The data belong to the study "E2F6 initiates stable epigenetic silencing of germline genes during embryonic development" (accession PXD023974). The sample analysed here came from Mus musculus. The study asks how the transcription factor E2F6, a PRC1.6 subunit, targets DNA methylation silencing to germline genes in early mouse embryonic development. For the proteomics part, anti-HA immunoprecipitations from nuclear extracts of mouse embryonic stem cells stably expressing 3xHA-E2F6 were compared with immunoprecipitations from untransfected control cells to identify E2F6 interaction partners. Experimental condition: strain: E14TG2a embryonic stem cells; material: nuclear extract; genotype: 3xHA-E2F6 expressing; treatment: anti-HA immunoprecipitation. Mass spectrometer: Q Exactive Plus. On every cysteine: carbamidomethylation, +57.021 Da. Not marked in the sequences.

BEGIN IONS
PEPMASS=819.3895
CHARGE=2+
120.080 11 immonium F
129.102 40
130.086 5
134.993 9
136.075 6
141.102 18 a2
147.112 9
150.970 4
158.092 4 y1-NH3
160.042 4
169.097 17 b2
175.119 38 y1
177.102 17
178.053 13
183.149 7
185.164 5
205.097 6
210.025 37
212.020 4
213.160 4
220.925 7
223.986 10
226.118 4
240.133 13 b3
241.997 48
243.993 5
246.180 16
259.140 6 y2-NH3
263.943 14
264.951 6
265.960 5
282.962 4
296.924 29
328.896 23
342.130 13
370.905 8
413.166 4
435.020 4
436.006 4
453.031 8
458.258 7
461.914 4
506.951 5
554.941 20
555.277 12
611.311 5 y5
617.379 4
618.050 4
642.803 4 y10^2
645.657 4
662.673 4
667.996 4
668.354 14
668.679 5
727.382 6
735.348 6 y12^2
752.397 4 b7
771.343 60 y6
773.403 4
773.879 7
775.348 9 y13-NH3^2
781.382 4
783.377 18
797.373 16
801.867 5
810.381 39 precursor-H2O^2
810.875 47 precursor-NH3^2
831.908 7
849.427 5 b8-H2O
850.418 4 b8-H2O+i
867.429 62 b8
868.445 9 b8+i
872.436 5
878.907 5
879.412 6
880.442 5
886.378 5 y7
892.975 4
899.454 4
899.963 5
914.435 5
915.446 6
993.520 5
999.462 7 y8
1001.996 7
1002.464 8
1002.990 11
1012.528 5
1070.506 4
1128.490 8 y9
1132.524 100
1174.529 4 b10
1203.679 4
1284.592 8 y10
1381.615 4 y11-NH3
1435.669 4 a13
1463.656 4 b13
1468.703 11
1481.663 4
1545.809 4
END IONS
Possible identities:
1. APANRELDCFSTTR 99%
Modified residues: only the fixed ones | Elemental formula: C67H108N22O24S | Explained intensity: 35% | Cleavages seen: 10 of 13 | From protein: BCLAF1 and THRAP3 family member 3 (Bclaf3, A2AG58) | Organism: Mus musculus | Order not fixed by the main ion series: A1-P2, S11-T13